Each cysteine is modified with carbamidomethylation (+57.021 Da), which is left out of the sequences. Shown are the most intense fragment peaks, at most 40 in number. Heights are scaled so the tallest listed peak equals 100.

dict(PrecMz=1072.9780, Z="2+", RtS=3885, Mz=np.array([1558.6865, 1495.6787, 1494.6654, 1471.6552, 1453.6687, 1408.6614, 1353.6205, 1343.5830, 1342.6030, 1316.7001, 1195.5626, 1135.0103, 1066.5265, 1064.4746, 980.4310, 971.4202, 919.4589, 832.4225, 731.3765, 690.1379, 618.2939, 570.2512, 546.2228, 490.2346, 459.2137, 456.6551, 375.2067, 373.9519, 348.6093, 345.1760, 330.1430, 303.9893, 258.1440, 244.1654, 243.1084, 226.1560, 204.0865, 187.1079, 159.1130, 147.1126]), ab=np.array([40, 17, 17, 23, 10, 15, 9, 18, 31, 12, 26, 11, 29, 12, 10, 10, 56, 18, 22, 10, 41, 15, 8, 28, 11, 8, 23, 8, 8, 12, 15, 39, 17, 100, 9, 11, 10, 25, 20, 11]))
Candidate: SVASNQSEM(+15.99)EFSTLQDMPK
Reliability: near certain
Modifications: oxidation on M9
Chemical formula: C88H141N23O35S2
Theoretical neutral mass: 2143.9402 Da
Matched intensity: 74%
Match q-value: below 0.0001
Observed mass: 2143.941 Da
Explained peaks: 244.1654 = y2 | 919.4589 = y8 | 618.2939 = y5 | 1558.6865 = y13 | 1342.6030 = y11 | 1066.5265 = y9 | 490.2346 = y4 | 1195.5626 = y10 | 187.1079 = b2 | 1471.6552 = y12 | 375.2067 = y3 | 731.3765 = y6 | 159.1130 = a2 | 832.4225 = y7 | 258.1440 = b3 | 570.2512 = b6-NH3 | 330.1430 = int SNQ | 345.1760 = b4 | 1064.4746 = precursor-NH3++ | 226.1560 = y2-H2O | 459.2137 = b5 | 147.1126 = y1 | 971.4202 = y17-NH3++ | 243.1084 = int NQ

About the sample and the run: Sample from Bos taurus. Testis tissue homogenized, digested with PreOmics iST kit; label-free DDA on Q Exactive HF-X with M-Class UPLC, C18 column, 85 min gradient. Experimental condition: material: testes parenchyma. The protease here was trypsin. Which fragmentation method? HCD.